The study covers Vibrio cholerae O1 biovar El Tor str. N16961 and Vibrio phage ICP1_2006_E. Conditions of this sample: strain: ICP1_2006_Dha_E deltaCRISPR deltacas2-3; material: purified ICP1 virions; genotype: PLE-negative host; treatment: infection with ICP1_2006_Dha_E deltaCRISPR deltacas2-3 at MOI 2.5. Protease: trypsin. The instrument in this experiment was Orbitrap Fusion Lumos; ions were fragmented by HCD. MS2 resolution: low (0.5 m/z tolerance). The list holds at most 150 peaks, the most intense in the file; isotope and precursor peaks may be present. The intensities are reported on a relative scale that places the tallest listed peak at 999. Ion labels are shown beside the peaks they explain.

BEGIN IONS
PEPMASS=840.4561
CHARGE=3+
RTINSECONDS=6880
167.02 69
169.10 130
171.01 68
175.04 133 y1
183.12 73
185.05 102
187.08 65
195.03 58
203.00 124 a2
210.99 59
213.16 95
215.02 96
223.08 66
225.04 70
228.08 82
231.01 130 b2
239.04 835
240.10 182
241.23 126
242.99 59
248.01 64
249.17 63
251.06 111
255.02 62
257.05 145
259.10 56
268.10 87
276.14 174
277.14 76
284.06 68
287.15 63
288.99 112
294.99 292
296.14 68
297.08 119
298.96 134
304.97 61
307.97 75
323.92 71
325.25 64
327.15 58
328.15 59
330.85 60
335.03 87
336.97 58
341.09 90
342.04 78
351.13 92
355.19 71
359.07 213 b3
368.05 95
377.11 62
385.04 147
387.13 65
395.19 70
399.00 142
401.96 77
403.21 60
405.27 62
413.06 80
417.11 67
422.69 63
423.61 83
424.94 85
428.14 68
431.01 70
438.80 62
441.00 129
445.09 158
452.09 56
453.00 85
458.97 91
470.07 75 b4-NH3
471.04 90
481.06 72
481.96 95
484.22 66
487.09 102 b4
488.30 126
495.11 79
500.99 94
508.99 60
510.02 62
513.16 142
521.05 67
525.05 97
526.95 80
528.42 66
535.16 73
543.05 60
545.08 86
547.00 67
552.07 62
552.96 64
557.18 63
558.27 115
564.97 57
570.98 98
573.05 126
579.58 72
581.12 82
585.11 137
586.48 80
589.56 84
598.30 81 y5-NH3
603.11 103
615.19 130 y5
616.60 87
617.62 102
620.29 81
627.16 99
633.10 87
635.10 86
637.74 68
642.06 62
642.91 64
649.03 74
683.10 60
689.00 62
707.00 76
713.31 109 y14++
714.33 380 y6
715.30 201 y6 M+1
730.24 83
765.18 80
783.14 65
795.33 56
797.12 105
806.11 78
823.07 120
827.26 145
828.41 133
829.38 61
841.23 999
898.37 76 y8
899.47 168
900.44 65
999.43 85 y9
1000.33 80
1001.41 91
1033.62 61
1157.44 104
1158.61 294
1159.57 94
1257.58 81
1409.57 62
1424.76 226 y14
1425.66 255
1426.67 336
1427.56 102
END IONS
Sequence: DDQQFGEFKPAVGTTALVNVVKR (very strong, 99%)
Modified residues: none
Formula: C112H179N31O35
Error: +11.3 ppm
Bonds covered: 9 of 22
From protein: Uncharacterized protein ORF123 (ORF123, F1D1E6)
Residues: 57-79